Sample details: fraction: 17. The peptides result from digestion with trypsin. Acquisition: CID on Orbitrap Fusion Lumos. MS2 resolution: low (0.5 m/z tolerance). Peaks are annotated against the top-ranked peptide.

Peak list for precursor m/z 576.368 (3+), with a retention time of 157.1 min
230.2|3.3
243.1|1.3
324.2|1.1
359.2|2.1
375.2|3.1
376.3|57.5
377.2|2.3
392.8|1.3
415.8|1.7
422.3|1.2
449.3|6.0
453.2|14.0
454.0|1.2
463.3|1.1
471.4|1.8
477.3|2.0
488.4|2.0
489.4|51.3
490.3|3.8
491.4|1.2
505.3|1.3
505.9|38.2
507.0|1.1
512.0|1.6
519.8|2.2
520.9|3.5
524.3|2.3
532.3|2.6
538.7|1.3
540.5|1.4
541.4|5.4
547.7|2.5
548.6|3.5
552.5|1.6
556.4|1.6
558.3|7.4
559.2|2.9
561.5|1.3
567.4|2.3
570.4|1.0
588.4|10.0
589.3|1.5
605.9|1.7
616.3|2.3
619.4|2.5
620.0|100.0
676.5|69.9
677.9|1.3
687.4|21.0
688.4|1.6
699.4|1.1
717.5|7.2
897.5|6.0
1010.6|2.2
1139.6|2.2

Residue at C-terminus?
Lysine, K.

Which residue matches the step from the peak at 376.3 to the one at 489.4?
gap=113.1; residue=leucine or isoleucine (L/I); residue mass=113.1

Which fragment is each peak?
376.3 y1 | 489.4 y2 | 588.4 y3 | 717.5 y4 | 520.9 y7^2 | 616.3 b4 | 687.4 b5 | 897.5 b7 | 449.3 b7^2 | 1010.6 b8 | 505.9 b8^2 | 1139.6 b9 | 620.0 b10^2 | 676.5 b11^2 | 377.2 y1 13C | 490.3 y2 13C | 589.3 y3 13C | 688.4 b5 13C

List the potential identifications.
[TMT6plex]-AAMLAPLLEVIK[TMT6plex]
Reliability: firm

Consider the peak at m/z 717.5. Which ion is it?
You are looking at y4 at m/z 717.5, which corresponds to the last 4 residues (EVIK), charge 1+.

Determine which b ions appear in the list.
b4, b5, b7, b8, b9, b10 and b11.

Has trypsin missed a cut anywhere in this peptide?
Missed sites: 0.